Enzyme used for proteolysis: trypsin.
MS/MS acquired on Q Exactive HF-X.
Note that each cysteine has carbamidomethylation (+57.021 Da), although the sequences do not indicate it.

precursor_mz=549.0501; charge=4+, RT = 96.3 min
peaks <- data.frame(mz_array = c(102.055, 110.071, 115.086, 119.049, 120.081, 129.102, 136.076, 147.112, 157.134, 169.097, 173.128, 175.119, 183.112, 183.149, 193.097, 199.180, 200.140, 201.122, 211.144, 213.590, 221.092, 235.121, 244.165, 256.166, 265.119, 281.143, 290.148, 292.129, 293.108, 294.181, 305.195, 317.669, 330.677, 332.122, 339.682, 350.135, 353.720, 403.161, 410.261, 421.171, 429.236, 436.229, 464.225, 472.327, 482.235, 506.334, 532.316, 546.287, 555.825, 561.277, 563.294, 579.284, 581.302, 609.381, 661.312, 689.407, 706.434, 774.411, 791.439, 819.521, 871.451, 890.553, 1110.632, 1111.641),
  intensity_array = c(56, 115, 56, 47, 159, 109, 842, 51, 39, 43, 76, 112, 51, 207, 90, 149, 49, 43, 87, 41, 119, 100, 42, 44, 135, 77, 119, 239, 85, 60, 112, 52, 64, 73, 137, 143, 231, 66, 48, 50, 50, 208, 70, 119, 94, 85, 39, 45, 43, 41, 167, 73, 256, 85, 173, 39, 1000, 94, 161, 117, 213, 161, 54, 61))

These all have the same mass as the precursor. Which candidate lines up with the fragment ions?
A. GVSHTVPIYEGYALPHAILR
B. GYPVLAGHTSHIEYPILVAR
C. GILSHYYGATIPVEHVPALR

GVSHTVPIYEGYALPHAILR, candidate A. Matches among the b and y ions: 15 for A, 2 for B and 1 for C.

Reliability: 0.99
Interpreted peaks: y1 = 175.119, y4 = 472.327, y5 = 609.381, y5²⁺ = 305.195, y6 = 706.434, y6²⁺ = 353.720, y7 = 819.521, y7²⁺ = 410.261, y8 = 890.553, y10 = 1110.632, y10²⁺ = 555.825, b5 = 482.235, b6 = 581.302, b7²⁺ = 339.682, b8 = 791.439, y6-NH3 = 689.407, b5-H2O = 464.225, b6-H2O = 563.294, b7-H2O²⁺ = 330.677, a2 = 129.102, int TV-CO = 173.128, int TV-H2O = 183.112, int PI-CO = 183.149, int GY-CO = 193.097, int TV = 201.122, int PI = 211.144, int GY = 221.092, int GYA = 292.129, int YEG-H2O = 332.122, int YEG = 350.135, int EGYA = 421.171, imm E = 102.055, imm H = 110.071, imm Y = 136.076, y10 M+1 = 1111.641